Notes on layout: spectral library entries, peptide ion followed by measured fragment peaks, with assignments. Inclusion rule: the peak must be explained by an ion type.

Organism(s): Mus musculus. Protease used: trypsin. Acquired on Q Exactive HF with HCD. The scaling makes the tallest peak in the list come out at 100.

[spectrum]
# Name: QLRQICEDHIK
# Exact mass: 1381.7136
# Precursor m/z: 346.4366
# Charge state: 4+
peak_mz & Relative (%) & Annotation \\
744.334 & 24 & y6 \\
641.324 & 22 & y5 \\
512.280 & 19 & y4 \\
509.283 & 87 & b4-NH3 \\
484.736 & 28 & b8-H2O^2 \\
398.252 & 34 & b3 \\
381.224 & 51 & b3-NH3 \\
372.672 & 18 & y6^2 \\
342.185 & 23 & p-H2O^4 iso1 \\
341.934 & 23 & p-H2O^4 \\
285.167 & 19 & int(RQ) \\
260.197 & 27 & y2 \\
253.094 & 31 & int(DH) \\
225.124 & 25 & b2-NH3 \\
199.132 & 18 & y3^2 \\
147.113 & 71 & y1 \\
130.086 & 57 & y1-NH3 \\
129.103 & 68 & y1-H2O \\
112.087 & 19 & immonium R-NH3 \\
110.072 & 100 & immonium H \\
101.071 & 31 & a1 \\
Confidence in the match: 0.99

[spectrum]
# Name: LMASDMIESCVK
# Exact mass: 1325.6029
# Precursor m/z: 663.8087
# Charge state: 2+
peak_mz & Relative (%) & Annotation \\
1213.529 & 11 & y11 \\
1082.485 & 76 & y10 \\
1011.445 & 33 & y9 \\
924.410 & 13 & y8 \\
809.392 & 15 & y7 \\
678.347 & 13 & y6 \\
565.266 & 21 & y5 \\
436.223 & 15 & y4 \\
245.132 & 44 & b2 \\
217.137 & 100 & a2 \\
147.113 & 20 & y1 \\
130.086 & 9 & y1-NH3 \\
129.102 & 16 & y1-H2O \\
104.053 & 9 & immonium M \\
102.055 & 15 & immonium E \\
Confidence in the match: 0.99